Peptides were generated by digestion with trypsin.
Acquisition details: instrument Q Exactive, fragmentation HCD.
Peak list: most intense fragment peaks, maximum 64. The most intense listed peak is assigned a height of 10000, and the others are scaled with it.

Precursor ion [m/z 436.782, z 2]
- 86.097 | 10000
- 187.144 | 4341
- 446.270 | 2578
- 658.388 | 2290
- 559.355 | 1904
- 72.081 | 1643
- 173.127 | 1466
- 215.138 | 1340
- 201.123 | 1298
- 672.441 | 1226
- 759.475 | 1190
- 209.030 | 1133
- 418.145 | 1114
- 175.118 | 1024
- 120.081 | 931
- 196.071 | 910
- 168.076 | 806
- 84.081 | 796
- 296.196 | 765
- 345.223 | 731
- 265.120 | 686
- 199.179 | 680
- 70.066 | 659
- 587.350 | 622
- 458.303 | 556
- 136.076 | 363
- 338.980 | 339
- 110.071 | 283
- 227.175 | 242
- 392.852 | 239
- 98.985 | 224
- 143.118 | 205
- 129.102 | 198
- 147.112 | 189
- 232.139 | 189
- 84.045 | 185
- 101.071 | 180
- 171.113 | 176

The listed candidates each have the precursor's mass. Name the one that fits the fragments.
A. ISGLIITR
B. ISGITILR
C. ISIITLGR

Answer: C
Matched b and y ions per candidate: 4 for A, 4 for B and 8 for C.

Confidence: high, 99%
Interpreted peaks: 86.097 -> Imm-L/I, 187.144 -> int. IT-CO, 446.270 -> y4, 559.355 -> y5, 173.127 -> a2, 215.138 -> int. IT, 201.123 -> b2, 672.441 -> y6, 759.475 -> y7, 175.118 -> y1, 296.196 -> b3-H2O, 345.223 -> y3, 199.179 -> int. II-CO, 227.175 -> int. II, 143.118 -> int. LG-CO, 232.139 -> y2, 171.113 -> int. LG